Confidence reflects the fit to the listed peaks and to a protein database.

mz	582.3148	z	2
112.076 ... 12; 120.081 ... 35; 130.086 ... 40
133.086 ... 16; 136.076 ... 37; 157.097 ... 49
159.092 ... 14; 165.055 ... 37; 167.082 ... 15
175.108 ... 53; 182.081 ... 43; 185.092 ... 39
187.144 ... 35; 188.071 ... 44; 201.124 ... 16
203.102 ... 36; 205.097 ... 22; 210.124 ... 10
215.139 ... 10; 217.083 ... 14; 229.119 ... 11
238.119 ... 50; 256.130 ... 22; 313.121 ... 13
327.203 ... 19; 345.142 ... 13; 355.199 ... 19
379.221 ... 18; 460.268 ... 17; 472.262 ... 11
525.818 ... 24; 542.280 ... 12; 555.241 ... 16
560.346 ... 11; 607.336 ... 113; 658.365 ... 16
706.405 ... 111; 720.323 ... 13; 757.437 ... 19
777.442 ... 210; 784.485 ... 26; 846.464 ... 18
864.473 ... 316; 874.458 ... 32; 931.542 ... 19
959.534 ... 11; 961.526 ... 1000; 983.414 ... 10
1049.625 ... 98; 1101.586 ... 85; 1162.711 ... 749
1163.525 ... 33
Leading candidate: TTPSAVFRVW
Match confidence: 99%
Elemental formula: C55H82N14O14; Bond coverage: 7 of 9; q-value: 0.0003; Precursor neutral mass: 1162.615 Da; Order not shown by the fragments: R8-V9
Fragment assignments: {"120.081": "imm F", "159.092": "imm W", "175.108": "a2", "185.092": "b2-H2O", "203.102": "b2", "205.097": "y1", "238.119": "internal-PSA-H2O", "256.130": "internal-PSA", "355.199": "internal-PSAV", "460.268": "y3", "472.262": "y8-H2O 2+", "607.336": "y4", "658.365": "internal-PSAVFR", "706.405": "y5", "777.442": "y6", "846.464": "y7-H2O", "864.473": "y7", "931.542": "a9", "959.534": "b9", "961.526": "y8"}

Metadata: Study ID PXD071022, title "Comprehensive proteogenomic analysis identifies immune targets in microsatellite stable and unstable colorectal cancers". The sample was obtained from Homo sapiens. Sample conditions: material: primary tumor tissue (large intestine); clinical group: colorectal adenocarcinoma; extract: HLA class I peptides (W6/32 immunoprecipitation). The peptides went into the measurement without being digested by a protease. Spectra were acquired on Orbitrap Ascend.